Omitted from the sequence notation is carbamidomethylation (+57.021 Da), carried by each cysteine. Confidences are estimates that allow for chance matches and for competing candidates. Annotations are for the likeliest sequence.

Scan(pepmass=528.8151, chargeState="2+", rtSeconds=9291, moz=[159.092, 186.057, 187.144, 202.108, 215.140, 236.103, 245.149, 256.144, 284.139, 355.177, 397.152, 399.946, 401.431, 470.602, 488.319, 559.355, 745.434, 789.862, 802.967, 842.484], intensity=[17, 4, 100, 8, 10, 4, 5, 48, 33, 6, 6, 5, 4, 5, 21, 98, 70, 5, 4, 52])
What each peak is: W immonium (159.092), a2 (187.144), b2 (215.140), int. PW-CO (256.144), int. PW (284.139), int. PWA (355.177), y4 (488.319), y5 (559.355), y6 (745.434), y7 (842.484)
Plausible peptides:
1. TLPWASVLR[Methyl], probability 0.85
Modifications: methylation on R9
Formula: C50H81N13O12
Calculated mass: 1055.6128 Da
Matched intensity: 90%
Bonds covered: 4 of 8
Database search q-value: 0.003
Source protein: TBC1 domain family member 10B (Tbc1d10b, Q8BHL3)
Protein positions: 517-525
Species: Mus musculus

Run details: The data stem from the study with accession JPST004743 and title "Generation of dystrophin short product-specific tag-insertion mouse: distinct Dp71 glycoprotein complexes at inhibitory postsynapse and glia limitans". Organism(s): Mus musculus. The study built a mouse with a hemagglutinin (HA) tag inserted specifically into the short dystrophin product Dp71, to follow native Dp71 expression in the brain. Anti-HA pull-downs were used to find Dp71 binding partners in synaptic and glial complexes. The one run deposited comes from the tag-insertion (transgenic) mouse. Peptides were generated by digestion with trypsin. For these measurements the instrument was Q Exactive and fragmentation was done by HCD.